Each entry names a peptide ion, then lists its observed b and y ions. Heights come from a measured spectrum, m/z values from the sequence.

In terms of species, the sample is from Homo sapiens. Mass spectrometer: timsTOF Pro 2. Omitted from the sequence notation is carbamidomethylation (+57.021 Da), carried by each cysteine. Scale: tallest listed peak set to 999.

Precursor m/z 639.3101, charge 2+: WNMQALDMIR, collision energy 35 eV
432.170/999 "b3",
977.491/826 "y8",
534.270/801 "y4",
419.243/715 "y3",
301.130/604 "b2",
647.354/604 "y5",
718.392/493 "y6",
846.450/148 "y7",
1091.534/123 "y9"

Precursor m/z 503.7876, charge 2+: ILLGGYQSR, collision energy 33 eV
667.316/999 "y6",
780.400/527 "y7",
262.151/379 "y2",
610.294/328 "y5",
227.175/215 "b2",
553.273/203 "y4",
893.484/191 "y8",
390.210/168 "y3"

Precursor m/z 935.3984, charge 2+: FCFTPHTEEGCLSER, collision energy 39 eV
790.334/999 "b6",
556.222/825 "b4",
1314.574/565 "y11",
850.372/348 "y7",
455.175/304 "b3"

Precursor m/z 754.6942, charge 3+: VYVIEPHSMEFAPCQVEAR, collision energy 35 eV
263.139/999 "b2",
1403.666/971 "b12",
375.199/820 "y3",
1044.482/820 "b18^2",
762.356/811 "y6",
430.208/716 "y7^2",
702.337/716 "b12^2",
950.938/716 "y16^2",
1082.004/716 "y18^2",
781.348/688 "y13^2",
1000.472/594 "y17^2",
602.326/537 "y5",
859.409/452 "y7",
1185.561/443 "b10",
830.879/415 "b14^2"

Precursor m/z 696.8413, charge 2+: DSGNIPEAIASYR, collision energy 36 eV
906.468/999 "y8",
487.215/405 "b5",
425.214/327 "y3",
680.373/327 "y6",
809.415/297 "y7",
496.251/255 "y4",
374.131/231 "b4",
1019.552/150 "y9",
897.431/144 "b9",
1190.616/138 "y11",
609.336/114 "y5",
784.347/69 "b8",
584.267/66 "b6"

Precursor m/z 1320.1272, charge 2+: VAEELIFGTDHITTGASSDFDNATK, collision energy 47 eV
542.282/999 "b5",
1314.581/985 "y13",
1213.533/917 "y12",
695.336/671 "y6",
655.366/452 "b6",
859.456/287 "b8"

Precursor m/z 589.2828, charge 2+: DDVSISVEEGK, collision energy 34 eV
648.320/999 "y6",
848.436/693 "y8",
761.404/600 "y7",
462.219/460 "y4",
417.162/398 "b4",
333.177/331 "y3",
561.288/239 "y5",
947.504/239 "y9",
231.061/129 "b2"

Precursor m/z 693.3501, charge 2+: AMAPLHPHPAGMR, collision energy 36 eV
531.271/999 "y5",
765.382/649 "y7",
621.318/610 "b6",
855.429/402 "b8",
718.370/195 "b7",
668.330/117 "y6"

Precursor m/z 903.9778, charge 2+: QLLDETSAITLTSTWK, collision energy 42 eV
355.234/999 "b3",
434.240/988 "y3",
971.504/977 "b9",
1452.722/944 "y13",
470.261/768 "b4",
1020.572/746 "y9",
521.272/637 "y4",
735.404/637 "y6",
787.383/538 "b7",
1565.806/527 "y14",
1185.636/450 "b11",
599.304/373 "b5",
949.535/373 "y8",
1208.652/362 "y11",
622.320/285 "y5",
1337.695/241 "y12",
1072.552/230 "b10",
1107.604/143 "y10",
700.351/110 "b6",
836.451/110 "y7"

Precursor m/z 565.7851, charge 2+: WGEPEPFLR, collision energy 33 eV
758.420/999 "y6",
532.324/443 "y4",
244.108/402 "b2",
944.484/337 "y8",
887.462/300 "y7",
373.151/284 "b3",
288.203/260 "y2",
661.367/231 "y5",
470.203/211 "b4",
435.271/207 "y3",
599.246/175 "b5"

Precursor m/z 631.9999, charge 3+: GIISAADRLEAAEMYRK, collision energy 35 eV
805.901/999 "y14^2",
762.385/777 "y13^2",
862.443/549 "y15^2",
597.318/456 "y4",
726.867/456 "y12^2",
371.229/404 "b4",
797.397/383 "y6",
691.348/352 "y11^2",
284.197/310 "b3",
726.360/233 "y5",
997.477/223 "y8",
868.435/191 "y7",
1110.561/191 "y9",
449.261/186 "b9^2",
633.835/57 "y10^2"